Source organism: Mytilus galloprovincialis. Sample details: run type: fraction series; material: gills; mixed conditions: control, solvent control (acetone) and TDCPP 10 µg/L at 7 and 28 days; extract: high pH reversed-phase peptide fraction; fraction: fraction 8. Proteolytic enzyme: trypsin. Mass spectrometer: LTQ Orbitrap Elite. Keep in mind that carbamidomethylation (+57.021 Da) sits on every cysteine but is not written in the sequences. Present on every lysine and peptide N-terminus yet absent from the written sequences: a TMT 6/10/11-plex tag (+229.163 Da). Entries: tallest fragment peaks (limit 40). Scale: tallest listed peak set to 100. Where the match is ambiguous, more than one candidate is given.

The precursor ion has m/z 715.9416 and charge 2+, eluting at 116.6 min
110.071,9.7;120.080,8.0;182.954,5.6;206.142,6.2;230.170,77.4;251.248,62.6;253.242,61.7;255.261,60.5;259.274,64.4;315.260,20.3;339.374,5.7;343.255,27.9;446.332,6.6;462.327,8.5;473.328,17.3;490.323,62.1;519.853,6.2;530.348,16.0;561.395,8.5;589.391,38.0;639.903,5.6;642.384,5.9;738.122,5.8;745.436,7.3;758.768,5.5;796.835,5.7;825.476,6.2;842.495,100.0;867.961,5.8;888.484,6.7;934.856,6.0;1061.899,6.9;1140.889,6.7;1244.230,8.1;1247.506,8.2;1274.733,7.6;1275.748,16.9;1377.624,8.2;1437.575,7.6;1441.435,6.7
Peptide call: IFVPSQGPK
Certainty: secure
Molecular formula: C62[13C]8H113N13[15N]2O16; Calculated mass: 1429.8699 Da; Share of listed intensity explained: 49%; Residues the ladder does not order: S5-Q6, P8-K9
Fragment ions: 473.328 = y2, 530.348 = y3, 745.436 = y5, 842.495 = y6, 343.255 = b1, 490.323 = b2, 589.391 = b3, 825.476 = y6-NH3, 315.260 = a1, 462.327 = a2, 561.395 = a3, 120.080 = immonium F, 230.170 = tag ion